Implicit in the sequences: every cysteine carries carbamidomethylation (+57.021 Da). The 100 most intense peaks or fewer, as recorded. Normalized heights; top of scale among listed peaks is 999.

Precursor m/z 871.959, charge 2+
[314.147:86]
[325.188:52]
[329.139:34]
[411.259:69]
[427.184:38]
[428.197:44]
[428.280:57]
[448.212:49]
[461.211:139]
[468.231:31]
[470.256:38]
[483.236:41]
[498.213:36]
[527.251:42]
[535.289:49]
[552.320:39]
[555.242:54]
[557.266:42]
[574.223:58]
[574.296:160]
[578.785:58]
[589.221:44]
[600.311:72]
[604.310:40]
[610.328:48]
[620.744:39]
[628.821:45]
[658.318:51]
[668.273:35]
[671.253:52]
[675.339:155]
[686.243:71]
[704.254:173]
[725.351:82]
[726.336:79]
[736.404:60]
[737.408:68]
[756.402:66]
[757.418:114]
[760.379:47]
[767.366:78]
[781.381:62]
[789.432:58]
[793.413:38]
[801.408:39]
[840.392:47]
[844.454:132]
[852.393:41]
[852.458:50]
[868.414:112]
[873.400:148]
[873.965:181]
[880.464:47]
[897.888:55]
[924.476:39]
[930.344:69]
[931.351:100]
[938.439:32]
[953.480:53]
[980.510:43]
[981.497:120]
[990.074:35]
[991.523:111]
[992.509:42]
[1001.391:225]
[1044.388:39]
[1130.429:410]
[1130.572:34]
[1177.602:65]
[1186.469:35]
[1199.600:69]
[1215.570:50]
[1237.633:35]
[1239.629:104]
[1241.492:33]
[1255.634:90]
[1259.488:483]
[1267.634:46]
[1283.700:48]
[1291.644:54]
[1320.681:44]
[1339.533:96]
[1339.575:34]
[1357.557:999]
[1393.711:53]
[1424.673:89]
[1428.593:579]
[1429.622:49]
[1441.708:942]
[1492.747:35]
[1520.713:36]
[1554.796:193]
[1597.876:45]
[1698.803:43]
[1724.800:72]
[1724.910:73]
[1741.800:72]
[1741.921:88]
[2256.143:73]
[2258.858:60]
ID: NQAFLTGSHISVADLVA
Posterior probability: 99%
Modified residues: none
Share of listed intensity explained: 22%
Bond coverage: 8 of 16
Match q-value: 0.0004
Neutral mass: 1741.903 Da
Matched peaks: b14 at 1441.708 | b15 at 1554.796 | b5 at 574.296 | b6 at 675.339 | b4 at 461.211 | b12 at 1255.634 | b14-NH3 at 1424.673 | b3 at 314.147 | b11²⁺ at 578.785 | b6-NH3 at 658.318 | b5-NH3 at 557.266 | y5-H2O at 470.256 | b12-H2O at 1237.633 | b9-H2O at 938.439

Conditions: The sample derives from Mus musculus. Conditions of this sample: material: sperm from caudal epididymis; time: 8 weeks old; multiplexed genotypes: Tmem232 knockout and wild type. Digestion: trypsin. Instrument = timsTOF Pro. Processing: isotope clusters collapsed and converted to charge 1; other peaks left as measured.